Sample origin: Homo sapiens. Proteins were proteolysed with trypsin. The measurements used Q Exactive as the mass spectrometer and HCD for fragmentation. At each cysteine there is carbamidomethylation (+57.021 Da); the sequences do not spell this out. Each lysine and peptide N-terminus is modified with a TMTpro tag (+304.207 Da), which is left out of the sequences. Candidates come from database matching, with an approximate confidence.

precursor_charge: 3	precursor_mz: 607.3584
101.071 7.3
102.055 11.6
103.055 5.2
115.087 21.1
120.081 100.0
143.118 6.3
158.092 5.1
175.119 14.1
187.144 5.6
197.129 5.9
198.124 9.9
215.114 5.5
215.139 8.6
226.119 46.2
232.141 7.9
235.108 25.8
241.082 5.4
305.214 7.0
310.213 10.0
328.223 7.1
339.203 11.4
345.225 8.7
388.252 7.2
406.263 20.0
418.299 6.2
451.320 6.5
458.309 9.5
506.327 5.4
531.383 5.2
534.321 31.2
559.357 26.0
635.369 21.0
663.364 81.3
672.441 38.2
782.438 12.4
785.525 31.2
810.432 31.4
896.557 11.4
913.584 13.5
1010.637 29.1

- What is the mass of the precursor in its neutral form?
  Neutral mass = 3 × (m/z − 1.00728) = 1819.053 Da.

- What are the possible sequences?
  TQEFPQILTLIGR
Assignment confidence: 0.99
Could also be: nothing close

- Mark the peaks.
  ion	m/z
imm Q	101.071
imm E	102.055
imm F	120.081
y1-NH3	158.092
y1	175.119
int. LT-CO	187.144
int. LT-H2O	197.129
int. PQ-CO	198.124
y2-NH3	215.114
int. LT	215.139
int. PQ	226.119
y2	232.141
tag ion	305.214
int. ILT-H2O	310.213
int. ILT	328.223
int. PQI	339.203
y3	345.225
b1	406.263
y4	458.309
a2	506.327
b2	534.321
y5	559.357
a3	635.369
b3	663.364
y6	672.441
a4	782.438
y7	785.525
b4	810.432
y8-NH3	896.557
y8	913.584
y9	1010.637

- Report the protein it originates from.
  Endoplasmic reticulum aminopeptidase 1 (ERAP1, Q9NZ08), residues 829 to 841.

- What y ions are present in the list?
  y1, y2, y3, y4, y5, y6, y7, y8 and y9.

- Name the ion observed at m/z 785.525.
  That peak, m/z 785.525, is y7: the last 7 residues (ILTLIGR), charge 1+.

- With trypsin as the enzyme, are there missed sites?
  Zero missed sites.